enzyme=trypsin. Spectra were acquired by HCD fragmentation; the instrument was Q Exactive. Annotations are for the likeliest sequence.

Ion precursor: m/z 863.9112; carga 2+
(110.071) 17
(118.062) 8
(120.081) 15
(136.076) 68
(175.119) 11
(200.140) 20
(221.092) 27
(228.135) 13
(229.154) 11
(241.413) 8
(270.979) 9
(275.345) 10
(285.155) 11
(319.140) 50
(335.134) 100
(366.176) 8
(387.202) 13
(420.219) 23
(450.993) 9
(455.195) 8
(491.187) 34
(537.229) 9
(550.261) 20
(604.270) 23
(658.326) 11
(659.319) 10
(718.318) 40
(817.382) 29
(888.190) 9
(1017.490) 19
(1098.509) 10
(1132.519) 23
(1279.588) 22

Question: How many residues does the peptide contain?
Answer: It contains 15 residues.

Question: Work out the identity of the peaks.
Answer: 319.140 y_2 +HY, 491.187 y_4 +GD, 604.270 y_5 +L, 718.318 y_6 +N, 817.382 y_7 +V, 1017.490 y_9 +SL, 1132.519 y_10 +D, 1279.588 y_11 +F, 221.092 b_2 +YG, 335.134 b_3 +N, 200.140 int NL-CO, 228.135 int NL, 285.155 int GNL, 110.071 immonium H, 120.081 immonium F, 136.076 immonium Y

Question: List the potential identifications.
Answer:
* YGNLFDSLVNLGDHY (prob. 99%)

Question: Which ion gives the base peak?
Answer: Assignment for m/z 335.134: b_3, i.e. the first 3 residues (YGN), charge 1+.

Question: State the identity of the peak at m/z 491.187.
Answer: You are looking at y_4 at m/z 491.187, which corresponds to the last 4 residues (GDHY), charge 1+.

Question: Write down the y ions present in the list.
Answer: y2, y4, y5, y6, y7, y9, y10 and y11.